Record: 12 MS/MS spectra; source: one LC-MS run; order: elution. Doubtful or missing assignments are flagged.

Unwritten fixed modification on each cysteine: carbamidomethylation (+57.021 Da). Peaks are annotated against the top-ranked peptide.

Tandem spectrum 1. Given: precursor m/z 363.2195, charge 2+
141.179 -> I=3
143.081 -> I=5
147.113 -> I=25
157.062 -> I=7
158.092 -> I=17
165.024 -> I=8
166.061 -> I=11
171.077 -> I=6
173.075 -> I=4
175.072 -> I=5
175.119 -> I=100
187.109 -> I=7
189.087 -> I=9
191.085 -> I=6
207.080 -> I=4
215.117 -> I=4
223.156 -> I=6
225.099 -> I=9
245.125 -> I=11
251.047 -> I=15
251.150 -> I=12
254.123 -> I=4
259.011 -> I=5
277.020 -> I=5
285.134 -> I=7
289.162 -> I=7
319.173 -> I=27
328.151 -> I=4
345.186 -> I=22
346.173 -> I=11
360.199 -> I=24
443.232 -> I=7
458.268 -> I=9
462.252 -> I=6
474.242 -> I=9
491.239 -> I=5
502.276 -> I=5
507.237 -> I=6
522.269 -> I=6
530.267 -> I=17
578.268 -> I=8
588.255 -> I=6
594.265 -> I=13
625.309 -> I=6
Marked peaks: none
Leading candidate: no reliable match

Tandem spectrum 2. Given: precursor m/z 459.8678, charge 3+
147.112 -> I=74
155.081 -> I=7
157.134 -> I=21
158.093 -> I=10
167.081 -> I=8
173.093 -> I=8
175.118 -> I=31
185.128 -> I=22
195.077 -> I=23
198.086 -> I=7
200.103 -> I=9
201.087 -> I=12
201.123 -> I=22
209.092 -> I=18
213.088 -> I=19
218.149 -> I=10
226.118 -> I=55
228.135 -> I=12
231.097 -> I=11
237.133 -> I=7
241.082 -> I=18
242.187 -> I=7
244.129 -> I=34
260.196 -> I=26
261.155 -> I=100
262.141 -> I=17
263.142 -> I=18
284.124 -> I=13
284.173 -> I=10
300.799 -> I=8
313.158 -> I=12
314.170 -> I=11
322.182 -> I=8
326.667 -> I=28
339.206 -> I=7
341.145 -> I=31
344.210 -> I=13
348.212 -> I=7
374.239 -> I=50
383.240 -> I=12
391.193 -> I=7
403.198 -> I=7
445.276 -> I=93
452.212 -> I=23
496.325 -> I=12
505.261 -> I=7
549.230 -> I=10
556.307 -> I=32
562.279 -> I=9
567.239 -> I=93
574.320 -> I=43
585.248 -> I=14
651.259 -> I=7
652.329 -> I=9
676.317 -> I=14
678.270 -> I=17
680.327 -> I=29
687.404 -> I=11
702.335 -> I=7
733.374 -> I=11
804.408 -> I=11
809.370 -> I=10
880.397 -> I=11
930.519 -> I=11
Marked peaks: none
Leading candidate: no confident match

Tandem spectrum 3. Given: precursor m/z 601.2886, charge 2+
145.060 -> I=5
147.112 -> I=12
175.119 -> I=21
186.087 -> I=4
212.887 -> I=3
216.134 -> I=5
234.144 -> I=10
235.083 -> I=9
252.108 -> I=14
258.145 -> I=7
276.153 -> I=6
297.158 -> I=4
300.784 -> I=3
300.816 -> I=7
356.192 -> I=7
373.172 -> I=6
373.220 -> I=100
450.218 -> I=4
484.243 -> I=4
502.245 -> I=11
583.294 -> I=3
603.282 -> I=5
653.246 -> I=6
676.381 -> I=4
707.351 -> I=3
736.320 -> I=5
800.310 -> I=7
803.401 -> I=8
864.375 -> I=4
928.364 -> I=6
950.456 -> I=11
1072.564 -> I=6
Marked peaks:
175.119  y1 +R
603.282  y5
803.401  y7 +TV
950.456  y8 +F
252.108  b2 +NH
235.083  b2-NH3
Leading candidate: NHFTVAQNDR, probability 85%
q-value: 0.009
Residues whose order the peaks leave open: N1-H2, T4-V5, A6-D9

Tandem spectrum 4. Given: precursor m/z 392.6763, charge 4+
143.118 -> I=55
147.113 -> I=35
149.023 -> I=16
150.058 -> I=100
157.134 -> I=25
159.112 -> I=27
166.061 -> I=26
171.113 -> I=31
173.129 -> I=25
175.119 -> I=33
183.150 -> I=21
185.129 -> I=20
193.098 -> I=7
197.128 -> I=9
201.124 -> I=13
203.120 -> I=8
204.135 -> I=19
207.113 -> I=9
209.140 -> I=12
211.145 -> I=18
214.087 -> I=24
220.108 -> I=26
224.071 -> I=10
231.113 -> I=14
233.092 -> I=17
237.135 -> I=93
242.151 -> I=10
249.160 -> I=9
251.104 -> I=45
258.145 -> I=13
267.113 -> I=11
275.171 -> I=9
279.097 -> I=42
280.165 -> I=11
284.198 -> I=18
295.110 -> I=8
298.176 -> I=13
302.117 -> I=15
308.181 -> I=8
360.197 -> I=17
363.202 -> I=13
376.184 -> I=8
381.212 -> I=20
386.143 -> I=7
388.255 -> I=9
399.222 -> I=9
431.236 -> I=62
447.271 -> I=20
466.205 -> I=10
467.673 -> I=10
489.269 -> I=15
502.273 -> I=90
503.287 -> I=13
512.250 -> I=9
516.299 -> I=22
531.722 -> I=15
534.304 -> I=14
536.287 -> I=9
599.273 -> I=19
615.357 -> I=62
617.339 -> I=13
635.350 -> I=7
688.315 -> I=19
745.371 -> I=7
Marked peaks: none
Leading candidate: no reliable match

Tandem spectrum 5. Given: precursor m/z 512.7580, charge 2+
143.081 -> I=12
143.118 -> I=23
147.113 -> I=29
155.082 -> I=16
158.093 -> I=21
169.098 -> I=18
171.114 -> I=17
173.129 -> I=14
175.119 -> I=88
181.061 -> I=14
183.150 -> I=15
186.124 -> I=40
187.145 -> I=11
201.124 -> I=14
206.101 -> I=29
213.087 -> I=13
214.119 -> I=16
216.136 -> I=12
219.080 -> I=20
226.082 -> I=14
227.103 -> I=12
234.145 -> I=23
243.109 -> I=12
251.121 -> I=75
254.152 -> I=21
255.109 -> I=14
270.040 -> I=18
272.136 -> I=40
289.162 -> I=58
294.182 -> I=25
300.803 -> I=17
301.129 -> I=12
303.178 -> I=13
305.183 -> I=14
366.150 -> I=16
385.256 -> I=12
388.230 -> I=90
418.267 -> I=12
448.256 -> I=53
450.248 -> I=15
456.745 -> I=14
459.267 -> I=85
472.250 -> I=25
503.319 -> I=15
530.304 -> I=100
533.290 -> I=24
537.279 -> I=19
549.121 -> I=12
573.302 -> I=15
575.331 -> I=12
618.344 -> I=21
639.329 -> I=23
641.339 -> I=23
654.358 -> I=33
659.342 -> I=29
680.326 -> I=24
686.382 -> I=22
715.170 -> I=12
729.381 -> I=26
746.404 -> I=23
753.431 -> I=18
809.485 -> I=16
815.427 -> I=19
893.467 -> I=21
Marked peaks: none
Leading candidate: unknown

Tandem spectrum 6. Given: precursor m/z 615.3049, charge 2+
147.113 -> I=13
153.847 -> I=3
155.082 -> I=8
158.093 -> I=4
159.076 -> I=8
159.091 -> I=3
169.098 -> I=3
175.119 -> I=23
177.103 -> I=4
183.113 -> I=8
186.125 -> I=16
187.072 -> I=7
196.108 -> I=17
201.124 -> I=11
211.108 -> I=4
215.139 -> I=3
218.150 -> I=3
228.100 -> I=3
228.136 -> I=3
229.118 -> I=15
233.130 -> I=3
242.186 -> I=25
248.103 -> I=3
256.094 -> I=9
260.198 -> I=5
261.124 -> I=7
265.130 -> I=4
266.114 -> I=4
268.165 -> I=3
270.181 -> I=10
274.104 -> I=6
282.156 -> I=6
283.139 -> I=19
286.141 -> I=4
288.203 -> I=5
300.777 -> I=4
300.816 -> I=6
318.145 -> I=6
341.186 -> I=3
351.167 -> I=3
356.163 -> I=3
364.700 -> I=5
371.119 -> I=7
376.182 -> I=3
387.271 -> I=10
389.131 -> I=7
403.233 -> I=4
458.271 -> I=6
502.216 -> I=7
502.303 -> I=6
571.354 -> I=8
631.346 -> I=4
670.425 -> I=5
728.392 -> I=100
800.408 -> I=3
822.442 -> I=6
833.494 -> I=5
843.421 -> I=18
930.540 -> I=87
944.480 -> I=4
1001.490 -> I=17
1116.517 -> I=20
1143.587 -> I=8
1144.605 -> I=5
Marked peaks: none
Leading candidate: none found

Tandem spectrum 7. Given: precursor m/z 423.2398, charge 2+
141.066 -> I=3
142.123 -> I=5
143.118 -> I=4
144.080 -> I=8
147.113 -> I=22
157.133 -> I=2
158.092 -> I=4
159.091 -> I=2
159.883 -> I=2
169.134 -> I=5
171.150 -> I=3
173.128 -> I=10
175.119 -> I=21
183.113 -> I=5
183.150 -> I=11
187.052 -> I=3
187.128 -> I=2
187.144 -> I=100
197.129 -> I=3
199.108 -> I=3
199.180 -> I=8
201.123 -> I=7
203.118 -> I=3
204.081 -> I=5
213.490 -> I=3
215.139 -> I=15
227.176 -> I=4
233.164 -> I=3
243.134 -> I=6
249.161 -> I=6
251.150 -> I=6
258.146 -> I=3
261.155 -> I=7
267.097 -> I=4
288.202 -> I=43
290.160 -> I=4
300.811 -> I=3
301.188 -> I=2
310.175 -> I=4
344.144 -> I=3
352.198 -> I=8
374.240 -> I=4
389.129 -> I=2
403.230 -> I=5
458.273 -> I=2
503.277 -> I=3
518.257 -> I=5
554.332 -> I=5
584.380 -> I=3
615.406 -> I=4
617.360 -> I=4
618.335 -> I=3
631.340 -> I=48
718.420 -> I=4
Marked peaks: none
Leading candidate: unidentified

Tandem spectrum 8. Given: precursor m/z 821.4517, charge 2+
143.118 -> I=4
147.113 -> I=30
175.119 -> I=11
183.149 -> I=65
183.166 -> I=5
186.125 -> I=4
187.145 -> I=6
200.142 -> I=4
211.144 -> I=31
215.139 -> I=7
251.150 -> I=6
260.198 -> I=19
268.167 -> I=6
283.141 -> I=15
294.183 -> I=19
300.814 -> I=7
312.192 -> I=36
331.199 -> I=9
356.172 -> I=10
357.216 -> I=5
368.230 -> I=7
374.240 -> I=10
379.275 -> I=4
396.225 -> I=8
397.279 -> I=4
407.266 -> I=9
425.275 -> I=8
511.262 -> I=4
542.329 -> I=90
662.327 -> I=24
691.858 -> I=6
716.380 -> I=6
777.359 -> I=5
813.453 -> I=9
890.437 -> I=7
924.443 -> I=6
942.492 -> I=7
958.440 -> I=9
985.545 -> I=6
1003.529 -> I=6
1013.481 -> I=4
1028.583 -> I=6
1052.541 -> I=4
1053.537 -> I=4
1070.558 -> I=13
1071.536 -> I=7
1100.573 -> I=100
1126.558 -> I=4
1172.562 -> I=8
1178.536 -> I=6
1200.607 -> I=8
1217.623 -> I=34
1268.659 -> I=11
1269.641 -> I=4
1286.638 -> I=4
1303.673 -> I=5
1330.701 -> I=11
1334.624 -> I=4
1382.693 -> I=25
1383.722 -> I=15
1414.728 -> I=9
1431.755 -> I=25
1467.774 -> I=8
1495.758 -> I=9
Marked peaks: none
Leading candidate: none found

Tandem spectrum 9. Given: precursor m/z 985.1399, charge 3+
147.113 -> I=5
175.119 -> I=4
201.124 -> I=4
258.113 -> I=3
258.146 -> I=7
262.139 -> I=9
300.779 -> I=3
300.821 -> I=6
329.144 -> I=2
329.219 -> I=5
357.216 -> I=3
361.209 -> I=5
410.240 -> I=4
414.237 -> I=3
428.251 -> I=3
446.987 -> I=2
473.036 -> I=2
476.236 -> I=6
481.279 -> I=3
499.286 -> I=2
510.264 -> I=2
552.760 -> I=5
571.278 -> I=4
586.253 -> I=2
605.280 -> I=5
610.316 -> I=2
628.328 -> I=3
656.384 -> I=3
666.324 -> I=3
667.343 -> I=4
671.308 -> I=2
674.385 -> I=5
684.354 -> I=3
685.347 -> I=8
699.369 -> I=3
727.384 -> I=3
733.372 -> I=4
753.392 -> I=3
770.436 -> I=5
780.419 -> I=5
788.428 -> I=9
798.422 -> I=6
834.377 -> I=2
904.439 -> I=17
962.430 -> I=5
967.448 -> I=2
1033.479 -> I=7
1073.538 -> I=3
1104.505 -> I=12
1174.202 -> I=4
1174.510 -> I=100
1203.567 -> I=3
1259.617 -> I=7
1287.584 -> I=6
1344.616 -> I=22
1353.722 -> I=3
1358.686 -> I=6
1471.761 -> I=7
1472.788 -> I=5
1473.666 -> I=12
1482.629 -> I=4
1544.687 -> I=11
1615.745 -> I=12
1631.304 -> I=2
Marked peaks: none
Leading candidate: no peptide assigned

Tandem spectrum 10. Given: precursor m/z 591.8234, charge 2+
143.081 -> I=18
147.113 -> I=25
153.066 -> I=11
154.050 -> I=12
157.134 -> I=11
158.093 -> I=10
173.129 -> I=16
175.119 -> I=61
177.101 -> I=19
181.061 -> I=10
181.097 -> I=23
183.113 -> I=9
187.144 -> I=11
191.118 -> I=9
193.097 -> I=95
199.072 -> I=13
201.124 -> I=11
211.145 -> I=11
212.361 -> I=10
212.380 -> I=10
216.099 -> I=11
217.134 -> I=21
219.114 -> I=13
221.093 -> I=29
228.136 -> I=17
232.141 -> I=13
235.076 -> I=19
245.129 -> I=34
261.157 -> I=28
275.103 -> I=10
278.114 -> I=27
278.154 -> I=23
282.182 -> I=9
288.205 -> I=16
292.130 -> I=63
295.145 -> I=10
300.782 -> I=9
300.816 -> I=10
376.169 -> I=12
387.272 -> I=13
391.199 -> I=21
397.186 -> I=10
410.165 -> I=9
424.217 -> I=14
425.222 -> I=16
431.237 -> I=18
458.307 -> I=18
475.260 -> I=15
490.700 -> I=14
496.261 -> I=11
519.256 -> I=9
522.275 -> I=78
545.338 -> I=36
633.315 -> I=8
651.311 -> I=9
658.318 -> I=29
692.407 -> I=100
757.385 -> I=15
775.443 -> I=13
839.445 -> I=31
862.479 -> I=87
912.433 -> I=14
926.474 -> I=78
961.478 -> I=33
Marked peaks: none
Leading candidate: no confident match
A peptide near this m/z would explain some peaks: YQVQSQENFEPFMK, 3+, precursor 592.28. Ions: y1 147.113, y2 278.154, b2 292.130, b3 391.199, y3 425.222, b4 519.256, y4 522.275, y7 912.433

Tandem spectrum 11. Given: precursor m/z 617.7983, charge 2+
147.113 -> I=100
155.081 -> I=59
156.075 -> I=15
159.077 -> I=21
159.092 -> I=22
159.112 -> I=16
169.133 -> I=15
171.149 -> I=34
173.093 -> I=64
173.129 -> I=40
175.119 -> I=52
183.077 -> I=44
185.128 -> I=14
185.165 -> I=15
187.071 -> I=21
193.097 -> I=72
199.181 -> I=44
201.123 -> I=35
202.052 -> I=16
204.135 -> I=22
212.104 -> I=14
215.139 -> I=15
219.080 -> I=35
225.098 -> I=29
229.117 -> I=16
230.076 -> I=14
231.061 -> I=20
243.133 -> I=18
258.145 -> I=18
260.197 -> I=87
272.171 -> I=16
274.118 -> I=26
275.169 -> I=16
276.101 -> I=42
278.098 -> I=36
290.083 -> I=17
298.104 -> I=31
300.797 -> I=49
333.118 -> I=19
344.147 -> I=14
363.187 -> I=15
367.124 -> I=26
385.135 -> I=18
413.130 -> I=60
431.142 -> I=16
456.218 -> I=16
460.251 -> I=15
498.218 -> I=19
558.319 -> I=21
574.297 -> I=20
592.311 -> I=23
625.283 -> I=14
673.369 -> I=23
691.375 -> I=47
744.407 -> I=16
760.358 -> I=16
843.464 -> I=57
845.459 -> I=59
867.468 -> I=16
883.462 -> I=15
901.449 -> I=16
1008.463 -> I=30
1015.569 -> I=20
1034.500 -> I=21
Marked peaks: none
Leading candidate: unknown

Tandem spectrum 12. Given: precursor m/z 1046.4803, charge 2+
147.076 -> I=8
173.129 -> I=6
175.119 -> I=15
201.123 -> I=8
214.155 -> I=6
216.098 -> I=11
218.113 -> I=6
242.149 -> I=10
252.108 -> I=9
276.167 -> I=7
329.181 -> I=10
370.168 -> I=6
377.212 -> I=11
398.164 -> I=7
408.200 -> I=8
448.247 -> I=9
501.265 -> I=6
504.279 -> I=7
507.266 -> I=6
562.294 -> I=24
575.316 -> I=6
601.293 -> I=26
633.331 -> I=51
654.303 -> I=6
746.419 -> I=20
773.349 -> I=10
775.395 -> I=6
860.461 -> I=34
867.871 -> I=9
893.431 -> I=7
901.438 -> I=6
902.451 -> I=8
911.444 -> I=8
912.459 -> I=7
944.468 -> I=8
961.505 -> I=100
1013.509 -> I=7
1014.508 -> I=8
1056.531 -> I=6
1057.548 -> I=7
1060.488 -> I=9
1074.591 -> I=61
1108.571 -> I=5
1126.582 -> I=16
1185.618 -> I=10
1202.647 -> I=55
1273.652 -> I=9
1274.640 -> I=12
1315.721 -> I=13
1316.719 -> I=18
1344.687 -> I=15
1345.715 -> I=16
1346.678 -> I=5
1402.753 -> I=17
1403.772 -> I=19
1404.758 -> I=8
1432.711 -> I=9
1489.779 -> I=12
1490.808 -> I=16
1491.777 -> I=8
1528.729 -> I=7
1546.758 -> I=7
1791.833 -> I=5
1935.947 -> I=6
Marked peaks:
147.076  y1 +Q
218.113  y2 +A
201.123  b2 +IS
329.181  b3 +Q
501.265  b5 +TA
173.129  a2
Leading candidate: ISQTAPEWTAQAMEAQMAQ, probability 60%

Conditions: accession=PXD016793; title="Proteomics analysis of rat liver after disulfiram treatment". Sampled organism(s): Rattus norvegicus. Sample conditions: strain: Sprague-Dawley; material: liver; treatment: none (standard diet alone); dose: 0 mg/kg body weight; medium: standard diet; time: 12 weeks. Digestion enzyme: trypsin. Instrument: Q Exactive, HCD.